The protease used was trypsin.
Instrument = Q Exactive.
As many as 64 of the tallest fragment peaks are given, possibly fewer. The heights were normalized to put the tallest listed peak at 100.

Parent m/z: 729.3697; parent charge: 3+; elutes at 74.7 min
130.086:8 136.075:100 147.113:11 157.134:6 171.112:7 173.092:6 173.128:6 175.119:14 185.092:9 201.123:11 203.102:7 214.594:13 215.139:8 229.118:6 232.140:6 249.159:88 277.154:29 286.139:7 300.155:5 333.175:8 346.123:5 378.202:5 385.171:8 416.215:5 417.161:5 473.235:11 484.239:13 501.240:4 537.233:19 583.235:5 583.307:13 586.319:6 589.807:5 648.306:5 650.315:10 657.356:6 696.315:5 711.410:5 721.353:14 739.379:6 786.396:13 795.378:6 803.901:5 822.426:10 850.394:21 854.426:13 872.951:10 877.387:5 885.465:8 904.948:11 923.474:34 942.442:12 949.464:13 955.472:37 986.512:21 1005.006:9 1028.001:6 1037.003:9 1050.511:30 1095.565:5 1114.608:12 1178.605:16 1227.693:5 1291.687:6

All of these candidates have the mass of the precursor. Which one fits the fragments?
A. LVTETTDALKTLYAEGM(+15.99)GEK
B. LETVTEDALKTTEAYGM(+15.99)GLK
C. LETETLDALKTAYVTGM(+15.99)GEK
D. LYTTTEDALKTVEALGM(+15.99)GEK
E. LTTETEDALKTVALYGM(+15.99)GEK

LYTTTEDALKTVEALGM(+15.99)GEK, option D. Match counts for b and y ions: 4 for A, 2 for B, 6 for C, 19 for D and 5 for E.

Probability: 99%
Matched peaks: 130.086: y1-NH3+; 136.075: imm Y; 147.113: y1+; 171.112: LG internal; 173.128: TV-CO internal; 185.092: TT-H2O internal; 201.123: TV internal; 203.102: TT internal; 229.118: VE internal; 249.159: a2+; 277.154: b2+; 300.155: DAL internal; 333.175: y3+; 346.123: TED internal; 378.202: b3+; 416.215: y4-CH4SO+; 417.161: TEDA internal; 473.235: y5-CH4SO+; 537.233: y5+; 586.319: y6-CH4SO+; 589.807: y11++; 650.315: y6+; 657.356: y7-CH4SO+; 721.353: y7+; 739.379: y14++; 786.396: y8-CH4SO+; 803.901: y15++; 822.426: y16-CH4SO++; 850.394: y8+; 854.426: y16++; 872.951: y17-CH4SO++; 877.387: b8-H2O+; 885.465: y9-CH4SO+; 904.948: y17++; 923.474: y18-CH4SO++; 949.464: y9+; 955.472: y18++; 986.512: y10-CH4SO+; 1005.006: y19-CH4SO++; 1028.001: y19-H2O++; 1037.003: y19++; 1050.511: y10+; 1114.608: y11-CH4SO+; 1178.605: y11+; 1227.693: y12-CH4SO+; 1291.687: y12+